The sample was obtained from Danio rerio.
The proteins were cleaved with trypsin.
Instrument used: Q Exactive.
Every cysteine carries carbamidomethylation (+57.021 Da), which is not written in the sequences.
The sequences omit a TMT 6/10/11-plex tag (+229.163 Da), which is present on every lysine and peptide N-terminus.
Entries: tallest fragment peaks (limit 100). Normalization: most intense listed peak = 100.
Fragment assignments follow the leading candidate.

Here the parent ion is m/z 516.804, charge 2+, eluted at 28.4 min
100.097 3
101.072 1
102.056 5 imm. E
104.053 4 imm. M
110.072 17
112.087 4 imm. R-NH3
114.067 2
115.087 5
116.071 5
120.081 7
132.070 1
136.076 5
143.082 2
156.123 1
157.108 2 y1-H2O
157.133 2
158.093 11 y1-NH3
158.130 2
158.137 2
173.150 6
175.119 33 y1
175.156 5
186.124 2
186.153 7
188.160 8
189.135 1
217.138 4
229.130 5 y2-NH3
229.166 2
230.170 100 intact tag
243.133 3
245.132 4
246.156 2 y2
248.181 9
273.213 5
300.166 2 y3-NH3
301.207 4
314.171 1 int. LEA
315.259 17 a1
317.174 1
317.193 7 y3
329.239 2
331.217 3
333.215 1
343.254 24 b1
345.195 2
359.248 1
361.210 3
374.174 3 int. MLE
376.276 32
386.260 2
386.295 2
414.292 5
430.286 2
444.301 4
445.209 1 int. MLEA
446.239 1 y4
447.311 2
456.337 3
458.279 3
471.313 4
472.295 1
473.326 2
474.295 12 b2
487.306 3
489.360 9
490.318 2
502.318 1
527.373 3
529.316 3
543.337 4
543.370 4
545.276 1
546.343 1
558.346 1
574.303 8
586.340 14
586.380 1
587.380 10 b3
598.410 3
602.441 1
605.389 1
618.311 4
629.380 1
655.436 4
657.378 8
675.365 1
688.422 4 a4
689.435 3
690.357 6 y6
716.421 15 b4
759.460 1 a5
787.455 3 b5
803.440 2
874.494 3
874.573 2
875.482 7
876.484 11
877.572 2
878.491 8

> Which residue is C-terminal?
Arginine, i.e. R.

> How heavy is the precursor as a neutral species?
1031.593 Da, calculated as (m/z − 1.00728) × 2.

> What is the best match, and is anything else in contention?
IMLEAAR (confidence 0.95)